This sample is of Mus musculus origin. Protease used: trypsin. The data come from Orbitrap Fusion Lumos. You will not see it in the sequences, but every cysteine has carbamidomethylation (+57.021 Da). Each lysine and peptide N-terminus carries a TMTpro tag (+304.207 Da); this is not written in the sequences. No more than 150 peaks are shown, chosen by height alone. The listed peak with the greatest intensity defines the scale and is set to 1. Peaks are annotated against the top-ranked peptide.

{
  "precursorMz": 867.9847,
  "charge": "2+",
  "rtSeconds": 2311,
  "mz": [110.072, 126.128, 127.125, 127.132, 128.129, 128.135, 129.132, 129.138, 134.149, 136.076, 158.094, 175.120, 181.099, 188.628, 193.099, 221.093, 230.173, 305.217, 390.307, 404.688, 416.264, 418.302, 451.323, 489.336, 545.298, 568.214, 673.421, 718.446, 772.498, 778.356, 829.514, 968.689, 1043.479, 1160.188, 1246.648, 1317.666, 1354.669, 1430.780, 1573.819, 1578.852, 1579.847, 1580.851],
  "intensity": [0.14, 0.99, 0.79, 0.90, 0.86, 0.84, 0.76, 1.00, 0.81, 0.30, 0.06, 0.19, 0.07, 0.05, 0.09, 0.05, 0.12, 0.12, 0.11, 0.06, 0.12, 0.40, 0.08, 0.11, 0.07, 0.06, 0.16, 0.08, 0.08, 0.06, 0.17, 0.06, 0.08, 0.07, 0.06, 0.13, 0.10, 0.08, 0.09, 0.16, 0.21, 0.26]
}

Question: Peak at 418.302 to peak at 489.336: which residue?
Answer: The spacing comes out at 71.034. That corresponds to alanine (A), residue mass 71.037.

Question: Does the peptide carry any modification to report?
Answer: No, none to report.

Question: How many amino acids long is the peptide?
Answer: Residue count: 12.

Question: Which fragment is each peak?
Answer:
mz,ion
126.128,reporter ion
127.125,reporter ion
127.132,reporter ion
128.129,reporter ion
128.135,reporter ion
129.132,reporter ion
129.138,reporter ion
134.149,reporter ion
158.094,y1-NH3
175.120,y1
305.217,tag ion
390.307,a1
416.264,y3
418.302,b1
489.336,b2
545.298,y4
718.446,b4
1246.648,y10
1317.666,y11

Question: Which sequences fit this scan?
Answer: LATQLTEEEQIR [confident, 99%]

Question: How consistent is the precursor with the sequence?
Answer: The calculated m/z comes out at 867.9815, for an error of +3.7 ppm.